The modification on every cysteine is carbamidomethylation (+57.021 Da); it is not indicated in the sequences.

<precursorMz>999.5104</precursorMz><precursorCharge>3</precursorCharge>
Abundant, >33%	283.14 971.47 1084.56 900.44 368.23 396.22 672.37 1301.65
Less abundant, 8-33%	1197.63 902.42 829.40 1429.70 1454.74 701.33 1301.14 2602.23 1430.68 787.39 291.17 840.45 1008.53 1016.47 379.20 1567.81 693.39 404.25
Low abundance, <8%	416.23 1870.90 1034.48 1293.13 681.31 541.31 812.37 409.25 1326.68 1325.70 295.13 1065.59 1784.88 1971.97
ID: PANLPSIFNATSTDIEQLLAAQCHIGSK, probability 99%
PTMs: only the fixed ones
Elemental formula: C130H210N36O43S
Error: +0.7 ppm
Matched intensity: 80%
Bonds covered: 18 of 27
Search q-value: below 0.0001
Specificity: one end was not made by the enzyme
Peak identities: y3 291.17, y4 404.25, y5 541.31, y6 701.33, y7 829.40, y8 900.44, y9 971.47, y10 1084.56, y11 1197.63, y12 1325.70, y13 1454.74, y14 1567.81, y17 1870.90, y18 1971.97, y24++ 1301.14, b3 283.14, b4 396.22, b7 693.39, b8 840.45, b14 1429.70, y7-NH3 812.37, b4-NH3 379.20, b10-NH3 1008.53, a4 368.23, y24++ isotope 1301.65

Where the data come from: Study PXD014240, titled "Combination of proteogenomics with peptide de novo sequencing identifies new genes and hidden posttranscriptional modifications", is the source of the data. Species sampled: Sordaria macrospora. The sample: strain: R19027 (wild type); genotype: wild type; genome: PRJNA391581; material: mycelium; time: 7 days; medium: BMM liquid medium; method: trypsin digestion, pH 8. The protease here was trypsin.